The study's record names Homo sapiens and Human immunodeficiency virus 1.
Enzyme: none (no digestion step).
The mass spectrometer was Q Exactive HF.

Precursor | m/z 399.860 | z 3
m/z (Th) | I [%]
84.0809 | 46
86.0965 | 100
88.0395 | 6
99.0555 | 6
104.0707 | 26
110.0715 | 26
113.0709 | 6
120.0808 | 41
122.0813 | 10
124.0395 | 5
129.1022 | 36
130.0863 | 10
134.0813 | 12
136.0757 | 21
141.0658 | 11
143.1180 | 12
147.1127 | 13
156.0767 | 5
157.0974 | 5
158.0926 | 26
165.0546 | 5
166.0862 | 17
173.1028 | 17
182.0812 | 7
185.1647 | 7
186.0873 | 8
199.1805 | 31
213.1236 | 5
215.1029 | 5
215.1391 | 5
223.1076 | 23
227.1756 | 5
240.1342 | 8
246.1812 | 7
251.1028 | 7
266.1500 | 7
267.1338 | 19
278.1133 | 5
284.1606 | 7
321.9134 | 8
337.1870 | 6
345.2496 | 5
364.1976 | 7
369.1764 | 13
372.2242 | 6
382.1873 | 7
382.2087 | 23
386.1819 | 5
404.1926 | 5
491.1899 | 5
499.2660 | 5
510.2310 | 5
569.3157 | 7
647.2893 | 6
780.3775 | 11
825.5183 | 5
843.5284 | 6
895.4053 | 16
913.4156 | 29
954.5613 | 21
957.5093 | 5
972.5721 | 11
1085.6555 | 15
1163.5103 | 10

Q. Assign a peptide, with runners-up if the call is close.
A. NAVDGSHIHTF
Probability: 0.99

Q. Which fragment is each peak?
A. {"imm(L/I)": 86.0965, "imm(D)": 88.0395, "imm(H)": 110.0715, "imm(F)": 120.0808, "a2": 158.0926, "y1": 166.0862, "b2": 186.0873, "y2": 267.1338, "y3-H2O": 386.1819, "y3": 404.1926, "y4-H2O": 499.2660, "y7-H2O": 780.3775, "y8-H2O": 895.4053, "y8": 913.4156}
Apparently also in the isolation window: LIEEQKIVVK (3+, m/z 400.25): y1 147.1127, b2 227.1756, y2 246.1812, y3 345.2496, y7 843.5284, y8 972.5721, y9 1085.6555